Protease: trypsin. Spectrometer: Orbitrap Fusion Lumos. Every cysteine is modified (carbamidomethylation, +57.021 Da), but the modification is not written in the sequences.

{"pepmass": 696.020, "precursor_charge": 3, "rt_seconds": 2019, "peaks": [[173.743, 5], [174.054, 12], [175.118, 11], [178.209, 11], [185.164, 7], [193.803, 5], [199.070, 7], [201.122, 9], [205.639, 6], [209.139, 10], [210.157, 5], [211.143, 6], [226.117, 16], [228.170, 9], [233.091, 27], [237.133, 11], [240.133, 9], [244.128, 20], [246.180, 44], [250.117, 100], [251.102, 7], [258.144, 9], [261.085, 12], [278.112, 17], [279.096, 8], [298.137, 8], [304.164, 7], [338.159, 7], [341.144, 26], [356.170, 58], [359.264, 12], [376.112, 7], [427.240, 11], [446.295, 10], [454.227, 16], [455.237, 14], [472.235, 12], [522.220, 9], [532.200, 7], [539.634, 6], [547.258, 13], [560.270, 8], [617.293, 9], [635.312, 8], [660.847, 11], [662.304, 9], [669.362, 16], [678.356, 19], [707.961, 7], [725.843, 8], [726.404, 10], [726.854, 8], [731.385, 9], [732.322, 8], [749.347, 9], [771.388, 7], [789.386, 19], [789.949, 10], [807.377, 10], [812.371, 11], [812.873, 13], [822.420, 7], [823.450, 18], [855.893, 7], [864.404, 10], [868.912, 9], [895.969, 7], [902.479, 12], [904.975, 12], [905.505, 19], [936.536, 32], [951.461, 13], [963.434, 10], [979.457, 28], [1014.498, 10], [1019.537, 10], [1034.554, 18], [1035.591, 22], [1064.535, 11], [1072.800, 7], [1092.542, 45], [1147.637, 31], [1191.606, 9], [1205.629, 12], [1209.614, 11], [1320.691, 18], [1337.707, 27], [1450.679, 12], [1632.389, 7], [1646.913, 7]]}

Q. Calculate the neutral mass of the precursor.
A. Evaluating 3 × (m/z − 1.00728) gives 2085.038 Da.

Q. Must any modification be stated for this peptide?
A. Yes, oxidation to kynurenine on W7.

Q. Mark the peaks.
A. 246.180 is y2, 359.264 is y3, 905.505 is y7, 1034.554 is y8, 1147.637 is y9, 1337.707 is y10, 669.362 is y10 2+, 789.949 is y12 2+, 904.975 is y14 2+, 278.112 is b2, 749.347 is b6, 864.404 is b13 2+, 228.170 is y2-H2O, 1320.691 is y10-NH3, 660.847 is y10-NH3 2+, 895.969 is y14-H2O 2+, 261.085 is b2-NH3, 376.112 is b3-NH3, 732.322 is b6-NH3, 855.893 is b13-NH3 2+, 250.117 is a2, 472.235 is internal DDKI, 522.220 is internal YDDK, 547.258 is internal ENRF

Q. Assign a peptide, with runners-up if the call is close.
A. NYDDKIW[Trp->Kynurenin]LENRFEIVK
Match confidence: 90%
Alternative assignments: none close

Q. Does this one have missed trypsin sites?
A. Missed after K5 and R11; count 2.